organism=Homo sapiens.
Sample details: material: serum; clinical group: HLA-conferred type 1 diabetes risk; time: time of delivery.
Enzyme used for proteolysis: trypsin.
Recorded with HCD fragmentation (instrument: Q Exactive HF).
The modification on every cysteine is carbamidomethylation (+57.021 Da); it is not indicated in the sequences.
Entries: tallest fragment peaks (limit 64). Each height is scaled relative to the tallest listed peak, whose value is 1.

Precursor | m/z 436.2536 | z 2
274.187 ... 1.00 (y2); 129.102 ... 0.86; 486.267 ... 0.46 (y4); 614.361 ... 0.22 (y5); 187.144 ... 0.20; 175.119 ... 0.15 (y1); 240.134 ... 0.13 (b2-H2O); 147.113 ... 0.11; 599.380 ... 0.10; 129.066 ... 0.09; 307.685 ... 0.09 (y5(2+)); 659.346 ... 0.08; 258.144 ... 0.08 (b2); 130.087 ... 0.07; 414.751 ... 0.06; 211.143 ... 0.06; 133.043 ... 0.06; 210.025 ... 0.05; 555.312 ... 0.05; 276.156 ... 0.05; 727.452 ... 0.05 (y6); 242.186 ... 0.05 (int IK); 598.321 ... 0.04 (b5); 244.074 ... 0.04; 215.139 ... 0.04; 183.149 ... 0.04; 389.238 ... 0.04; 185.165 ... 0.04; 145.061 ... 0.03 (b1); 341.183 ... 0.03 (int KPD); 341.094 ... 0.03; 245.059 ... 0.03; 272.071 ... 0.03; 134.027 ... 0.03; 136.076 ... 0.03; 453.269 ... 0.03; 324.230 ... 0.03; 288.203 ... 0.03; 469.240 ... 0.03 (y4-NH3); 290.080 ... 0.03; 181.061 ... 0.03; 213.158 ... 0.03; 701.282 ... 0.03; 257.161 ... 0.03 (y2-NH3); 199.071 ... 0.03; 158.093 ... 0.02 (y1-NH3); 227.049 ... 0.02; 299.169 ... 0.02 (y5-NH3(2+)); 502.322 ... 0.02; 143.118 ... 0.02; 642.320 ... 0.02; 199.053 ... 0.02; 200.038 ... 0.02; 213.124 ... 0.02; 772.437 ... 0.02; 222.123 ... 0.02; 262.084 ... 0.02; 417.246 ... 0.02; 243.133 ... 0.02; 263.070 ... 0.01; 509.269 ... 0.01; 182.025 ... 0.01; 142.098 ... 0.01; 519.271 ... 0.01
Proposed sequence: [Carbamyl]-TIKPDVR 90%
Chemical formula: C37H66N12O12 | Calculated monoisotopic mass: 870.4923 Da | Precursor mass error: +0.4 ppm | Matched intensity: 47% | Backbone bonds with an ion: 5 of 6 | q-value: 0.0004 | Neutral mass: 870.493 Da | Order not fixed by the main ion series: P4-D5